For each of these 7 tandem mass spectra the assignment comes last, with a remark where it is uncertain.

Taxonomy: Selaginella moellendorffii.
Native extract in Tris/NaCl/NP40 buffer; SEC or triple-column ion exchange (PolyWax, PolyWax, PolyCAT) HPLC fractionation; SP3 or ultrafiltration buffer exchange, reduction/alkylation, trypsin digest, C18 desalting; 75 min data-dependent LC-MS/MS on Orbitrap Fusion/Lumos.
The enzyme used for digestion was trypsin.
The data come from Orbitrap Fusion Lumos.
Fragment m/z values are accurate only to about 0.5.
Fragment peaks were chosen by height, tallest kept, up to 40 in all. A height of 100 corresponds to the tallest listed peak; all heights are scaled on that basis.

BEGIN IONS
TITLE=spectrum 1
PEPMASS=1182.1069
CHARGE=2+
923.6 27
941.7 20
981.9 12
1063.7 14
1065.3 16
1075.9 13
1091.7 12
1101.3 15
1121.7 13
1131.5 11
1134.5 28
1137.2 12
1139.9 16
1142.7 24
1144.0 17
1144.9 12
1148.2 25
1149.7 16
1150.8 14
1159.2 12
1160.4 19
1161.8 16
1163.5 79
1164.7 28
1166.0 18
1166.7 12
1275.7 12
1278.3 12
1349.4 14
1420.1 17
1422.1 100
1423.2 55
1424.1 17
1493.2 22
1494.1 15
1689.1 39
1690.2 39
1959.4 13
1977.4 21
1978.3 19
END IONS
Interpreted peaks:
1422.1: y(15)
1493.2: y(16)
1689.1: y(18)
941.7: b(11)
1420.1: b(17)
1977.4: b(22)
1166.0: y(12)-NH3
923.6: b(11)-H2O
1959.4: b(22)-H2O
1423.2: y(15) isotope
1494.1: y(16) isotope
1690.2: y(18) isotope
1978.3: b(22) isotope
Peptide candidates:
* LSGGNSSAPVAPAAPAAEVETVPGGR with an M+1 precursor - 0.30

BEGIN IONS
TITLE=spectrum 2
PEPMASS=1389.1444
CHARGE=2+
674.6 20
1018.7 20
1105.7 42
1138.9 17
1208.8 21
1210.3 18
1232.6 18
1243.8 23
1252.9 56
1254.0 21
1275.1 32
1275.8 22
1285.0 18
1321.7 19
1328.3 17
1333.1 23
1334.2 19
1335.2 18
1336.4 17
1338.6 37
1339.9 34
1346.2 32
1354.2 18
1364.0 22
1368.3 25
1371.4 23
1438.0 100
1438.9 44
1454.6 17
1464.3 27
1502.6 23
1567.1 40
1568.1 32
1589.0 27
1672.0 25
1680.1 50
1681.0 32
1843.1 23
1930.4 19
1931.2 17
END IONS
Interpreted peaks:
674.6: y(6)
1018.7: y(9)
1105.7: y(10)
1252.9: y(11)
1438.0: y(13)
1567.1: y(14)
1680.1: y(15)
1843.1: y(16)
1339.9: b(11)
1672.0: b(14)
1254.0: y(11) isotope
1438.9: y(13) isotope
1568.1: y(14) isotope
1681.0: y(15) isotope
Peptide candidates:
* NILMLM[Oxidation]DSYLEGQFSNDDGTELVR with an M+1 precursor - 0.45
* NILM[Oxidation]LMDSYLEGQFSNDDGTELVR with an M+1 precursor - 0.40
The site of the modification is ambiguous.

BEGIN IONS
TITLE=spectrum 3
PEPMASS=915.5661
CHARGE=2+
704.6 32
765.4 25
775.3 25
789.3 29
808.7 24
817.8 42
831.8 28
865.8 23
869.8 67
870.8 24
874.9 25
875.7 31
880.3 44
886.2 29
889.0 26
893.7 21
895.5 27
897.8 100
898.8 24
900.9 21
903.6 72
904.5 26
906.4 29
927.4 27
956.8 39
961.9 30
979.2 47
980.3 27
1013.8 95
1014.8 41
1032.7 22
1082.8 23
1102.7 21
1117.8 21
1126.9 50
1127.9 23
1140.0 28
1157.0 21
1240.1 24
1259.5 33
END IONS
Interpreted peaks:
869.8: y(9)
956.8: y(10)
1013.8: y(11)
1126.9: y(12)
1240.1: y(13)
775.3: y(16)++
831.8: y(17)++
704.6: b(7)
817.8: b(8)
874.9: b(9)
961.9: b(10)
870.8: y(9) isotope
1014.8: y(11) isotope
1127.9: y(12) isotope
Peptide candidates:
* PALPVLLLGSPGVGSALLR - 0.85
Precursor mass error: +2.1 ppm | Stretches of unproven order: P1-A2, P4-L6, P11-R19

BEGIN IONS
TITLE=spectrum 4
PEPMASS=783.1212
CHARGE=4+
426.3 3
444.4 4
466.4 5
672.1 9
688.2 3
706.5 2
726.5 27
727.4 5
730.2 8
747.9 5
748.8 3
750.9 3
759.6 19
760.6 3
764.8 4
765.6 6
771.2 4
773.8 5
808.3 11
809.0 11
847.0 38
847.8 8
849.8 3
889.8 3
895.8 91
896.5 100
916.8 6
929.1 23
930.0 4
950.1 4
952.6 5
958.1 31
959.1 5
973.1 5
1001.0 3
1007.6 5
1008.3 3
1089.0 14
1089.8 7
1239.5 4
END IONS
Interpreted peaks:
466.4: y(4)
849.8: y(15)++
672.1: y(18)+++
1089.0: y(19)++
726.5: y(19)+++
808.3: y(21)+++
444.4: b(5)
706.5: b(7)
952.6: b(9)
426.3: b(5)-H2O
688.2: b(7)-H2O
895.8: b(16)++ or y(23)+++
Peptide candidates:
* AGESVFDFVYDEADEDTFKPVDGKPPPR with an M+2 precursor - 0.90
Stretches of unproven order: A1-V5, F6-D7, F8-V9, D11-A13, D14-K24, P25-R28

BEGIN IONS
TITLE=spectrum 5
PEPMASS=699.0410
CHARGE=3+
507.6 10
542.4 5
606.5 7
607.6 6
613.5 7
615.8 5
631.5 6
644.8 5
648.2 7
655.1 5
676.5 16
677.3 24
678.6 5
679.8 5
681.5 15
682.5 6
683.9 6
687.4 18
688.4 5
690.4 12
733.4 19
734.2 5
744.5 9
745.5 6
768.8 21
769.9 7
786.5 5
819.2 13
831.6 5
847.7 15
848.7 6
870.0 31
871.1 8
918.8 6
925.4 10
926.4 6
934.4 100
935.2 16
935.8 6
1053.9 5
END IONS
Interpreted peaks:
507.6: y(4)
606.5: y(5)
847.7: y(8)
918.8: y(9)
648.2: y(13)++
676.5: y(14)++
733.4: y(15)++
768.8: y(16)++
819.2: y(17)++
934.4: y(19)++
631.5: b(6)
744.5: b(7)
542.4: b(5)-H2O
613.5: b(6)-H2O
848.7: y(8) isotope
Peptide candidates:
* DIETTALGAAYAAGLAVGLW[Trp->Kynurenin]K - 0.85
Precursor mass error: +0.7 ppm | Stretches of unproven order: D1-I2, E3-T4, A9-A12, G14-A16, G18-K21

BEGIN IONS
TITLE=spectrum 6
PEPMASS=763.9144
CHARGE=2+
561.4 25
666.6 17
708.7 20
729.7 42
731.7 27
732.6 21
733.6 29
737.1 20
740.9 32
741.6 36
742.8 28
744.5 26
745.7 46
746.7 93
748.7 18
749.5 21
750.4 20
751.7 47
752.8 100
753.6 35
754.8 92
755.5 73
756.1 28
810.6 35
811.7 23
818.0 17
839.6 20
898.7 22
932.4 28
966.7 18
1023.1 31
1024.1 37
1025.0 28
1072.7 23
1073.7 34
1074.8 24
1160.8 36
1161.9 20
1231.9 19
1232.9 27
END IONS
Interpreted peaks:
561.4: y(6)
1073.7: y(12)
1160.8: y(13)
1231.9: y(14)
966.7: b(11)
754.8: prec-H2O++
1074.8: y(12) isotope
1161.9: y(13) isotope
Peptide candidates:
* PVVASGGGDIISAGQAK - 0.50

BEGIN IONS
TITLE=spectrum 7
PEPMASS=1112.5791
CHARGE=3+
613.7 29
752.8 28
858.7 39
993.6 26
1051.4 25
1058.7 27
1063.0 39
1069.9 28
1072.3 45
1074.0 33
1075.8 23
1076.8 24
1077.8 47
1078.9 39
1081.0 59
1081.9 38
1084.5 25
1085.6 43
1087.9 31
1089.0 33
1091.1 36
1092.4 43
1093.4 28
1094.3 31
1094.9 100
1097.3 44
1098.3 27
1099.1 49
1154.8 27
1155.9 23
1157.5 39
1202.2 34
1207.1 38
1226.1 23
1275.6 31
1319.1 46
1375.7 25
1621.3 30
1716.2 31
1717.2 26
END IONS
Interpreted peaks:
1058.7: y(9)
613.7: y(11)++
752.8: y(13)++
1207.1: y(21)++
1275.6: y(22)++
1319.1: y(23)++
1069.9: y(29)+++
1091.1: b(20)++
858.7: y(15)++ or b(16)++
1375.7: y(24)++ or b(13)-NH3
Peptide candidates:
* EGVQTAISHGLWLNIPDYDAPTQ[Deamidated]LVKPSER - 0.50
* EGVQTAISHGLWLN[Deamidated]IPDYDAPTQLVKPSER - 0.25
* EGVQTAISHGLWLNIPDYDAPTQLVKPSER with an M+1 precursor - 0.10
The 1 Da shift has two readings: isotope or deamidation.